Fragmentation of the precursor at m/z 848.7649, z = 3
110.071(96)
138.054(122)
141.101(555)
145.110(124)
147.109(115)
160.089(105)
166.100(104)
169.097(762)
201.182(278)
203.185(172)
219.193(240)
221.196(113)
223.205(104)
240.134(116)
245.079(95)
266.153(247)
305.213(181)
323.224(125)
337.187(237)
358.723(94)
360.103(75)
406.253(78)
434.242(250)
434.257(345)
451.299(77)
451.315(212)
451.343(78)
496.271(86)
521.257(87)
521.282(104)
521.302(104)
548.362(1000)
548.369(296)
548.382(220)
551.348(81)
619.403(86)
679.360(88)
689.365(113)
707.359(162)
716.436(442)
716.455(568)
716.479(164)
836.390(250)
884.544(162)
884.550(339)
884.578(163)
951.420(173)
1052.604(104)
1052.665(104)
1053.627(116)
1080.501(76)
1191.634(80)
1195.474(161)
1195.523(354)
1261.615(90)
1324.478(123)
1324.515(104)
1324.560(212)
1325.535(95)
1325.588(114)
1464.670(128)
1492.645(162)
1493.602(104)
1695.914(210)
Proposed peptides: {"(+304.21)-ESWEDEDEPAPAPAPAPK(+304.21)": 0.99}
Mods: an iTRAQ 8-plex tag on the N-terminus and an iTRAQ 8-plex tag on K18
Elemental formula: C99[13C]14H170N26[15N]2O38
Calculated monoisotopic mass: 2543.2641 Da
Error: +3.4 ppm
Matched intensity: 34%
Backbone bonds with an ion: 13 of 17
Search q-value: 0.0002
Protein: Eukaryotic translation initiation factor 3 subunit J (Ahy_A05g023596, A0A445D401)
Position in protein: 36-53
Precursor neutral mass: 2543.273 Da
Residues the ladder does not order: E6-D7, P9-A10, P11-A12, P13-A14
Peak labels:
110.071(96) = ?
138.054(122) = ?
141.101(555) = ?
145.110(124) = ?
147.109(115) = ?
160.089(105) = ?
166.100(104) = ?
169.097(762) = ?
201.182(278) = ?
203.185(172) = ?
219.193(240) = ?
221.196(113) = ?
223.205(104) = ?
240.134(116) = int(APA)
245.079(95) = ?
266.153(247) = ?
305.213(181) = whole tag
323.224(125) = ?
337.187(237) = int(PAPA)
358.723(94) = ?
360.103(75) = int(DED)
406.253(78) = a1
434.242(250) = ?
434.257(345) = b1
451.299(77) = ?
451.315(212) = y1
451.343(78) = ?
496.271(86) = ?
521.257(87) = ?
521.282(104) = b2
521.302(104) = ?
548.362(1000) = ?
548.369(296) = y2
548.382(220) = ?
551.348(81) = ?
619.403(86) = y3
679.360(88) = a3
689.365(113) = b3-H2O
707.359(162) = b3
716.436(442) = ?
716.455(568) = y4
716.479(164) = ?
836.390(250) = b4
884.544(162) = ?
884.550(339) = y6
884.578(163) = ?
951.420(173) = b5
1052.604(104) = ?
1052.665(104) = ?
1053.627(116) = ?
1080.501(76) = ?
1191.634(80) = ?
1195.474(161) = ?
1195.523(354) = b7
1261.615(90) = ?
1324.478(123) = ?
1324.515(104) = ?
1324.560(212) = b8
1325.535(95) = ?
1325.588(114) = ?
1464.670(128) = ?
1492.645(162) = b10
1493.602(104) = ?
1695.914(210) = ?

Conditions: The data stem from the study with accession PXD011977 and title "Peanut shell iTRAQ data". Sample species: Arachis hypogaea. Sample details: run type: fraction series; material: shell; extract: high-pH reversed-phase peptide fraction; itraq channels: mixed treatment conditions. Enzyme used for proteolysis: trypsin. Instrument: TripleTOF 5600.